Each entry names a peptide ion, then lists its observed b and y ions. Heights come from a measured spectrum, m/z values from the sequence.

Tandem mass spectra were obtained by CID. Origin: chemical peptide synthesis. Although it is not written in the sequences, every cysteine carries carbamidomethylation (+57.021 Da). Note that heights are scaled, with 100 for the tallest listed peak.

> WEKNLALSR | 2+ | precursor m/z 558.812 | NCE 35
175.119 5 y1
262.151 10 y2
280.182 1 y5^2+
316.129 25 b2
336.179 1 b5^2+
337.203 1 y6^2+
375.235 17 y3
401.251 71 y7^2+
428.240 3 b7^2+
444.224 6 b3
446.272 38 y4
465.772 8 y8^2+
471.756 6 b8^2+
671.351 10 b5
673.399 100 y6
742.388 6 b6
801.494 78 y7
855.472 5 b7
930.537 14 y8
942.504 6 b8

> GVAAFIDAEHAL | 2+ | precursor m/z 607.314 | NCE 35
203.139 5 y2
228.134 11 b3
299.171 14 b4
328.156 8 y6^2+
340.198 23 y3
446.240 32 b5
458.232 10 y8^2+
469.241 16 y4
493.751 12 y9^2+
506.248 19 b10^2+
529.269 30 y10^2+
540.278 22 y5
541.767 100 b11^2+
559.324 39 b6
578.803 21 y11^2+
655.305 49 y6
674.351 14 b7
745.388 10 b8
768.389 69 y7
874.430 25 b9
915.457 56 y8
986.494 20 y9
1011.489 21 b10
1057.531 12 y10
1082.526 11 b11

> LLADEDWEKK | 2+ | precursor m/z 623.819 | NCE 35
227.175 18 b2
275.208 15 y2
298.213 4 b3
353.182 1 y5^2+
404.250 2 y3
413.239 10 b4
417.703 7 y6^2+
475.217 4 y7^2+
510.735 59 y8^2+
542.282 3 b5
550.767 1 b9^2+
567.277 52 y9^2+
590.330 24 y4
657.309 12 b6
705.357 13 y5
834.399 27 y6
843.388 3 b7
949.426 30 y7
972.431 15 b8
1020.463 100 y8
1100.526 5 b9
1133.547 4 y9

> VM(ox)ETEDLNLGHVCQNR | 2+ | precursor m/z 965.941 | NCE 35
289.162 4 y2
376.154 4 b3
417.220 6 y3
477.201 6 b4
492.246 2 y8^2+
549.267 3 y9^2+
577.251 43 y4
628.285 5 b11^2+
663.323 1 y11^2+
676.320 36 y5
721.271 11 b6
778.368 23 y13^2+
813.378 30 y6
834.355 20 b7
870.400 66 y7
916.407 12 y15^2+
948.398 100 b8
983.484 25 y8
1061.482 12 b9
1097.527 19 y9
1118.503 6 b10
1210.611 33 y10
1255.562 19 b11
1325.638 7 y11
1354.631 11 b12
1454.681 2 y12
1555.728 3 y13
1684.771 1 y14

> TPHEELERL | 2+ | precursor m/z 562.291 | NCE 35
199.108 1 b2
233.108 1 b4^2+
265.668 1 y4^2+
288.203 1 y2
330.190 1 y5^2+
336.167 1 b3
354.172 1 b6^2+
394.711 1 y6^2+
417.246 1 y3
463.241 100 y7^2+
465.209 1 b4
496.743 3 b8^2+
511.767 2 y8^2+
530.330 1 y4
594.252 1 b5
659.372 2 y5
707.336 1 b6
788.415 3 y6
836.378 1 b7
925.474 1 y7
992.480 1 b8